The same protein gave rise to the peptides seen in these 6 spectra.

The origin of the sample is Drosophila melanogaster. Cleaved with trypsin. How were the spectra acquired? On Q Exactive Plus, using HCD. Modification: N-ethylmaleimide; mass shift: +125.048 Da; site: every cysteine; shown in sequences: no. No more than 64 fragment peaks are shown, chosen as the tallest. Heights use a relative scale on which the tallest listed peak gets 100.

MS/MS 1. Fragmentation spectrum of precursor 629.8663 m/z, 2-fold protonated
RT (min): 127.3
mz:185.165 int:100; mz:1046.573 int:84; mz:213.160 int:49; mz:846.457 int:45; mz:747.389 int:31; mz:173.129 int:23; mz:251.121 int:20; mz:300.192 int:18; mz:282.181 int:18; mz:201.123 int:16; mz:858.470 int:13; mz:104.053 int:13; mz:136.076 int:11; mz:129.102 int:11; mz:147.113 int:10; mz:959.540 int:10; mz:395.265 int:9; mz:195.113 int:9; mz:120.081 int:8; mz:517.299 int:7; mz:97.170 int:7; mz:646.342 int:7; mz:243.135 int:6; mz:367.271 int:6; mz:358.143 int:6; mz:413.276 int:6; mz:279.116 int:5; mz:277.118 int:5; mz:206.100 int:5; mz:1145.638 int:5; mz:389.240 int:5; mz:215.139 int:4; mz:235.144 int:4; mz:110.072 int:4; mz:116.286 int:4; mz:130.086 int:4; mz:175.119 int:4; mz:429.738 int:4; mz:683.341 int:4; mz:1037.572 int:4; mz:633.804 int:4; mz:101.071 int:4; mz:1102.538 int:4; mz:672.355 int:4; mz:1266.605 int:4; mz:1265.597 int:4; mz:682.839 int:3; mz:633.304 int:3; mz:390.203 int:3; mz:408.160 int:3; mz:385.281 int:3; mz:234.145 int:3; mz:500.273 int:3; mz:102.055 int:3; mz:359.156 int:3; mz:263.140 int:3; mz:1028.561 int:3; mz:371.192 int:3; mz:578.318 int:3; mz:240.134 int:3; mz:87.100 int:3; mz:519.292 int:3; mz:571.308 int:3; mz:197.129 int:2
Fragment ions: [(147.11, "y1 +K"), (389.24, "y3 +LE"), (517.30, "y4 +Q"), (646.34, "y5 +E"), (747.39, "y6 +T"), (846.46, "y7 +V"), (959.54, "y8 +I"), (1046.57, "y9 +S"), (1145.64, "y10 +V"), (213.16, "b2 +LV"), (300.19, "b3 +S"), (413.28, "b4 +I"), (129.10, "y1-H2O"), (130.09, "y1-NH3"), (500.27, "y4-NH3"), (1028.56, "y9-H2O"), (282.18, "b3-H2O"), (395.27, "b4-H2O"), (185.17, "a2"), (385.28, "a4"), (173.13, "internal-SI-CO"), (201.12, "internal-SI"), (215.14, "internal-LE-CO"), (243.14, "internal-LE"), (359.16, "internal-TEQ"), (371.19, "internal-EQL"), (101.07, "imm. Q"), (102.06, "imm. E")]
Peptide call: LVSIVTEQLEK [99%]
Probable co-eluting peptide: MFEIVYEDPETQQKK (3+, m/z 628.97): b2 279.12, b3 408.16, y7 858.47, y9 1102.54, y10 1265.60

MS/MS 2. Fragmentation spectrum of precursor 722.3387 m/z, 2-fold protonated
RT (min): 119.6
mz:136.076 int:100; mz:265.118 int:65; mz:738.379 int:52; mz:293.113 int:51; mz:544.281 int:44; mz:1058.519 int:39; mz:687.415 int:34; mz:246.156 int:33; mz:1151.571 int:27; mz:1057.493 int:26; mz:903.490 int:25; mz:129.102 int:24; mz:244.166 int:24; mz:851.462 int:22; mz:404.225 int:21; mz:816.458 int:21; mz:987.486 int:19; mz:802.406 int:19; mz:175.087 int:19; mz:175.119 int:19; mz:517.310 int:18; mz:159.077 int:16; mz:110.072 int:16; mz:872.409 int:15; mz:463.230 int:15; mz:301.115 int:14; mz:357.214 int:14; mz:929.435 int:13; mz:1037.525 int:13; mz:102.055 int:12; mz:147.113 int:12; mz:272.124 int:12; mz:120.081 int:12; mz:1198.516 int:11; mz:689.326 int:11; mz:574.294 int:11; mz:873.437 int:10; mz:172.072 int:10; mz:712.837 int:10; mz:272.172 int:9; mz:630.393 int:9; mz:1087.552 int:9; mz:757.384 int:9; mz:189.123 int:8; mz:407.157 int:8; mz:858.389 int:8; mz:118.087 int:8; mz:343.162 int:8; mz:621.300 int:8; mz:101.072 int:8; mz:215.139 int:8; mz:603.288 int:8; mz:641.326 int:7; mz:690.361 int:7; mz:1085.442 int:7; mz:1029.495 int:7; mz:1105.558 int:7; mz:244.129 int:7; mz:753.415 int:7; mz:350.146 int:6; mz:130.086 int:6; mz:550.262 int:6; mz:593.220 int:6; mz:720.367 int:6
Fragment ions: [(118.09, "y1 +V"), (189.12, "y2 +A"), (641.33, "y6"), (738.38, "y7 +P"), (851.46, "y8 +L"), (1037.53, "y10 +GE"), (1151.57, "y11 +N"), (293.11, "b2 +YE"), (407.16, "b3 +N"), (593.22, "b5 +GE"), (720.37, "y7-H2O"), (265.12, "a2"), (301.12, "internal-ENG"), (350.15, "internal-PDH"), (463.23, "internal-LPDH"), (550.26, "internal-PDHIS"), (621.30, "internal-PDHISA"), (102.06, "imm. E"), (110.07, "imm. H"), (136.08, "imm. Y")]
Peptide call: YENGELPDHISAV [99%]
Probable co-eluting peptide: LDGVANALDNVDAR (2+, m/z 721.87): y1 175.12, y2 246.16, y5 574.29, y6 689.33, y7 802.41, y8 873.44, y9 987.49, y10 1058.52

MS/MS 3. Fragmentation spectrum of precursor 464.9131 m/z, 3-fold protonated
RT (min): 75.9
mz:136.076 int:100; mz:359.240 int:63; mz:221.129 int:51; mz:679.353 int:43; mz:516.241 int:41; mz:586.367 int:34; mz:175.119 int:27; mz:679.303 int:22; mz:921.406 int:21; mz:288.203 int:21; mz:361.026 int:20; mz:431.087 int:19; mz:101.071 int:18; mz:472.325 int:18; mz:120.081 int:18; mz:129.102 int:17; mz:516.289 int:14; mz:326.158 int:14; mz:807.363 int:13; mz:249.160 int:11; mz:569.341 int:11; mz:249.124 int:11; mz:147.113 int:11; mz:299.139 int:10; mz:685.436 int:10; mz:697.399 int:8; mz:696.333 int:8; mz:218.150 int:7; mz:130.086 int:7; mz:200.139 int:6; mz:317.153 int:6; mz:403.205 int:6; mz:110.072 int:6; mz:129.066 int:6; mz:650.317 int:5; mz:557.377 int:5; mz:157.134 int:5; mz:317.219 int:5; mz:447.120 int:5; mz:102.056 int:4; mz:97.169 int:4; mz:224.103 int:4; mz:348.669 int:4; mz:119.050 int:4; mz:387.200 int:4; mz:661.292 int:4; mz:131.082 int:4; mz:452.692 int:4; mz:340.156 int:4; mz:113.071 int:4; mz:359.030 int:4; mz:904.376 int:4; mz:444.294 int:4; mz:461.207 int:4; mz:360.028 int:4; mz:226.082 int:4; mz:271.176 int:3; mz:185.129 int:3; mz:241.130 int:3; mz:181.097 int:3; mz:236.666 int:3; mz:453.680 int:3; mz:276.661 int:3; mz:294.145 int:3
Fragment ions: [(175.12, "y1 +R"), (288.20, "y2 +I"), (359.24, "y3 +A"), (472.33, "y4 +I"), (236.67, "y4^2"), (586.37, "y5 +N"), (387.20, "b3 +TRE"), (516.24, "b4 +E"), (679.30, "b5 +Y"), (340.16, "b5^2"), (807.36, "b6 +Q"), (921.41, "b7 +N"), (461.21, "b7^2"), (271.18, "y2-NH3"), (569.34, "y5-NH3"), (697.40, "y6-NH3"), (241.13, "b2-NH3"), (661.29, "b5-H2O"), (904.38, "b7-NH3"), (452.69, "b7-NH3^2"), (157.13, "internal-IA-CO"), (185.13, "internal-IA"), (101.07, "imm. Q"), (102.06, "imm. E"), (136.08, "imm. Y")]
Peptide call: TREEYQNIAIR [99%]

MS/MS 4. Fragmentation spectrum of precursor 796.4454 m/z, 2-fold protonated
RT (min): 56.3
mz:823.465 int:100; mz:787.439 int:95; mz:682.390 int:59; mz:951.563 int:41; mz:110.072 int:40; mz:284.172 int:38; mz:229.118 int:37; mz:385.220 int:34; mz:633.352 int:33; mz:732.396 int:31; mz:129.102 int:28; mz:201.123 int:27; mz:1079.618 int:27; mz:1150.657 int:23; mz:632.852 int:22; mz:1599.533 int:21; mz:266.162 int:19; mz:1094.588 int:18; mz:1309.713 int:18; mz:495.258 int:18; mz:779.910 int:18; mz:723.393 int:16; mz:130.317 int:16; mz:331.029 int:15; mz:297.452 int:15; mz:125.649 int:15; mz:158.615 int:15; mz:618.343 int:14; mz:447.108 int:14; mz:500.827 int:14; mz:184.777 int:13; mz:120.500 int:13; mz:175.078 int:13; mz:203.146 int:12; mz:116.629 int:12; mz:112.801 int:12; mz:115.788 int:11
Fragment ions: [(284.17, "y2 +HK"), (385.22, "y3 +T"), (823.47, "y7"), (951.56, "y8 +K"), (1079.62, "y9 +Q"), (1150.66, "y10 +A"), (632.85, "y11^2 +N"), (682.39, "y12^2 +V"), (229.12, "b2 +EV"), (1094.59, "b10"), (723.39, "b13^2 +ITH"), (129.10, "y1-H2O"), (266.16, "y2-H2O"), (495.26, "b5-H2O"), (201.12, "a2"), (787.44, "p-H2O^2"), (110.07, "imm. H"), (633.35, "y11^2 isotope")]
Peptide call: EVVNAQKPVEITHK [99%]

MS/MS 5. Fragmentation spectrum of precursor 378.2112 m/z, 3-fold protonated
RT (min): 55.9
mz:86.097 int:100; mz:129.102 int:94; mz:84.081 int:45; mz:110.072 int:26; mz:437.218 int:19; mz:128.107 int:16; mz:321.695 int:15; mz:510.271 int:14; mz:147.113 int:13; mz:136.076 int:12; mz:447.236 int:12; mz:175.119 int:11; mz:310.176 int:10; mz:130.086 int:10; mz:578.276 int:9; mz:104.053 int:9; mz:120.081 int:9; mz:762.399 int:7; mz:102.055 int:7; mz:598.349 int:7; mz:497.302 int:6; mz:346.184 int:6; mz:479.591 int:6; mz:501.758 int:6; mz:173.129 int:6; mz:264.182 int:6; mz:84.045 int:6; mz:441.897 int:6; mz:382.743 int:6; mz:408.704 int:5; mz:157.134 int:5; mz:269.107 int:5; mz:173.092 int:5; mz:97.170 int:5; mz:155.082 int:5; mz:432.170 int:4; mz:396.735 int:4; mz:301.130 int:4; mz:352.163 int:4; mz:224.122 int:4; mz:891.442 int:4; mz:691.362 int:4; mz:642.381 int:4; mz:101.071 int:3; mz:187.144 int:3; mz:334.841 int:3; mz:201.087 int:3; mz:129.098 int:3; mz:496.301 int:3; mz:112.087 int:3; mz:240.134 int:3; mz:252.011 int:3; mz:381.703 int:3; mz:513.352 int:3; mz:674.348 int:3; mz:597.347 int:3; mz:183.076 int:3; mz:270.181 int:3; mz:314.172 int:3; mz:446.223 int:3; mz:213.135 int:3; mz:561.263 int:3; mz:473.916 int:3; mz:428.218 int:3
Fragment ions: [(147.11, "y1 +K"), (310.18, "y2 +Y"), (447.24, "y3 +H"), (224.12, "y3^2"), (578.28, "y4 +M"), (691.36, "y5 +L"), (346.18, "y5^2"), (762.40, "y6 +A"), (381.70, "y6^2"), (891.44, "y7 +E"), (446.22, "y7^2"), (510.27, "y8^2 +K"), (129.10, "y1-H2O"), (130.09, "y1-NH3"), (437.22, "y7-H2O^2"), (501.76, "y8-NH3^2"), (173.09, "internal-EA-CO"), (183.08, "internal-EA-H2O"), (201.09, "internal-EA"), (269.11, "internal-MH"), (301.13, "internal-HY"), (314.17, "internal-EAL"), (432.17, "internal-MHY"), (84.05, "imm. E-H2O"), (84.08, "imm. K-NH3"), (86.10, "imm. L/I"), (102.06, "imm. E"), (104.05, "imm. M"), (110.07, "imm. H"), (136.08, "imm. Y")]
Peptide call: LKEALMHYK [99%]

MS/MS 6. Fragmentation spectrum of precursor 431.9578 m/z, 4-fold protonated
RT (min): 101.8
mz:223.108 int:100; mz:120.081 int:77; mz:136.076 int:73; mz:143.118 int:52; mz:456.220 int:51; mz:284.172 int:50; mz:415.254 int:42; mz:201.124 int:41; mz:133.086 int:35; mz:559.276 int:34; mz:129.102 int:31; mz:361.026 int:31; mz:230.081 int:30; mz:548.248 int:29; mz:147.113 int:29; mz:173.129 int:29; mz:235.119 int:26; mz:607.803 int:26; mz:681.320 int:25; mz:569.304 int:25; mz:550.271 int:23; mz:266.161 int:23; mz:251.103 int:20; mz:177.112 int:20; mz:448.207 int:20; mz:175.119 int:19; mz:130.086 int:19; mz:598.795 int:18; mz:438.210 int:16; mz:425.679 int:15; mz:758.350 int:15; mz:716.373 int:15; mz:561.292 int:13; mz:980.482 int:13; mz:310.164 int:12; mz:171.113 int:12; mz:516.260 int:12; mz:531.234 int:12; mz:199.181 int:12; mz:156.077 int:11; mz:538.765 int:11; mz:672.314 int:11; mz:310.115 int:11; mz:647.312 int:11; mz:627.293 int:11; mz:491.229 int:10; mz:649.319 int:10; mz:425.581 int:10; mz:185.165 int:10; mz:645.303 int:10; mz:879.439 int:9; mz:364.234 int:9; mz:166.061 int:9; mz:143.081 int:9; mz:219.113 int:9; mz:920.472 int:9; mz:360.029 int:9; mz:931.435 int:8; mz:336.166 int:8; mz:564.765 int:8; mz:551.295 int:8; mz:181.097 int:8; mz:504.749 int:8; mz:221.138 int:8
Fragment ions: [(147.11, "y1 +K"), (284.17, "y2 +H"), (456.22, "y4 +GD"), (569.30, "y5 +I"), (716.37, "y6 +F"), (879.44, "y7 +Y"), (980.48, "y8 +T"), (559.28, "y9^2 +H"), (607.80, "y10^2 +P"), (681.32, "y11^2 +M(ox)"), (201.12, "b2 +LS"), (129.10, "y1-H2O"), (130.09, "y1-NH3"), (266.16, "y2-H2O"), (438.21, "y4-H2O"), (551.30, "y5-H2O"), (550.27, "y9-H2O^2"), (598.80, "y10-H2O^2"), (649.32, "y11-CH4SO^2"), (672.31, "y11-H2O^2"), (173.13, "a2"), (143.12, "internal-IG-CO"), (171.11, "internal-IG"), (223.11, "internal-SY-CO"), (235.12, "internal-PH"), (251.10, "internal-SY"), (310.12, "internal-GDH"), (336.17, "internal-PHT"), (120.08, "imm. F"), (136.08, "imm. Y")]
Peptide call: LSYM(ox)PHTYFIGDHK [99%]

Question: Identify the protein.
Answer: UDP-N-acetylglucosamine--peptide N-acetylglucosaminyltransferase 110 kDa subunit (sxc, Q7KJA9).

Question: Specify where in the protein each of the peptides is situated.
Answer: LKEALMHYK (406-414), LVSIVTEQLEK (518-528), LSYMPHTYFIGDHK (724-737), EVVNAQKPVEITHK (783-796), TREEYQNIAIR (992-1002), YENGELPDHISAV (1047-1059).

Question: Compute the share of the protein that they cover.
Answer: 72 out of 1059 residues (7%).